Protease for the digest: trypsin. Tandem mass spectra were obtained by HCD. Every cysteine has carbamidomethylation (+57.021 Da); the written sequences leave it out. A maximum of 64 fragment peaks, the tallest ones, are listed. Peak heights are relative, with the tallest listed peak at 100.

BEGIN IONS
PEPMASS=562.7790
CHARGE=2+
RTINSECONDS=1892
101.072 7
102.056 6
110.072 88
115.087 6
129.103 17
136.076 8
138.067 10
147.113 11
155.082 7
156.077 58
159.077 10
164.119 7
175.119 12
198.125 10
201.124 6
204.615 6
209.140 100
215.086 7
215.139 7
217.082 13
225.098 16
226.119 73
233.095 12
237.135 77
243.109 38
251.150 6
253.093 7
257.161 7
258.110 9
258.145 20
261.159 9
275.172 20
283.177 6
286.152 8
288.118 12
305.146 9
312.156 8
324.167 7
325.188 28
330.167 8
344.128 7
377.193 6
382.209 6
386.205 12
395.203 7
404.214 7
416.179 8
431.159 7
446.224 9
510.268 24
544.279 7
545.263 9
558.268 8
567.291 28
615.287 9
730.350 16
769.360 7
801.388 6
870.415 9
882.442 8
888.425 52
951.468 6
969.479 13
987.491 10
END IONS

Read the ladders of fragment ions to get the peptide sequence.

Precursor at m/z 562.7790 and 2+, hence neutral mass 1123.543 Da.

y fragments, read from the C-terminus, starting with one water and one proton (19.018):
y1 156.077: +137.059 = H
y2 243.109: +87.032 = S
y? 510.268: +267.159 = a stretch that the mass alone does not identify
y? 567.291: +57.023 = G
y? 730.350: +163.059 = Y
y? 801.388: +71.038 = A
y? 888.425: +87.037 = S
y? 987.491: +99.066 = V
Remaining mass between the last y ion and MH+: 137.06 = H

b-ion series, N-terminus onward, starting at 1.007 (a proton):
b2 237.135: +236.128 = a gap that may be H + V (this step gives no order)
b3 324.167: +87.032 = S
b4 395.203: +71.036 = A
b5 558.268: +163.065 = Y
b6 615.287: +57.019 = G
b8 769.360: +154.073 = a gap that may be G + P (this step gives no order)
b9 882.442: +113.082 = L/I
b10 969.479: +87.037 = S
From the final b ion to the full peptide (MH+, water subtracted): 137.06 = H

These singly charged ions give only part of the sequence: HVSAYG[154.073]LSH. Mass does not tell L from I, so L stands for either.

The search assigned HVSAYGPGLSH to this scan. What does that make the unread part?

- PG: calculated 154.074, observed 154.073
Whole peptide: calculated 1123.541 Da, measured 1123.543.

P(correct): 99%
Identified fragments:
- y(1), 156.077
- y(2), 243.109
- y(5), 510.268
- y(6), 567.291
- y(7), 730.350
- y(8), 801.388
- y(9), 888.425
- y(10), 987.491
- b(2), 237.135
- b(3), 324.167
- b(4), 395.203
- b(5), 558.268
- b(6), 615.287
- b(8), 769.360
- b(9), 882.442
- b(10), 969.479
- y(1)-18, 138.067
- y(2)-18, 225.098
- y(9)-18, 870.415
- b(4)-18, 377.193
- b(10)-18, 951.468
- a(2), 209.140
- internal-GP, 155.082
- internal-SA, 159.077
- internal-LS, 201.124
- internal-VSA, 258.145
- internal-GPGL, 325.188
- imm(H), 110.072
- imm(Y), 136.076